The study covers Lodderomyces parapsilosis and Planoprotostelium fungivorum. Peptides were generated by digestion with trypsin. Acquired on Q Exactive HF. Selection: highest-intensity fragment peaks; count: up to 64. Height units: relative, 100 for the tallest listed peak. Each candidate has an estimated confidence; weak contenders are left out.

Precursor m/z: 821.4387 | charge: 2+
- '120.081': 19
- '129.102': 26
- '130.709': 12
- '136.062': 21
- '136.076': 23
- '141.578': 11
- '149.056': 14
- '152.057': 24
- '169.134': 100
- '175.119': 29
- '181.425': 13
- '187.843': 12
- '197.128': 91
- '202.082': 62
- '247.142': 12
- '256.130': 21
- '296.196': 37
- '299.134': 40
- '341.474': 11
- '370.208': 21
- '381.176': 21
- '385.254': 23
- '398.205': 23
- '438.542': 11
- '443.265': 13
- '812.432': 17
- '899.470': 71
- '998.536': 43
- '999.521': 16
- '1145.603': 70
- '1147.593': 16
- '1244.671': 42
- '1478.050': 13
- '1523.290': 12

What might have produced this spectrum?
#1 SNPVVFVSAQNNPLR - firm

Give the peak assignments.
169.134 -> internal-PV-CO, 197.128 -> internal-PV, 899.470 -> y8, 1145.603 -> y10, 202.082 -> b2, 998.536 -> y9, 1244.671 -> y11, 299.134 -> b3, 296.196 -> internal-PVV, 175.119 -> y1, 398.205 -> b4, 385.254 -> y3, 381.176 -> b4-NH3, 370.208 -> a4, 120.081 -> Imm-F, 812.432 -> y7, 443.265 -> internal-PVVF, 247.142 -> internal-VF

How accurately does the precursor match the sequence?
That is an error of -0.4 ppm, since the calculated m/z is 821.4390.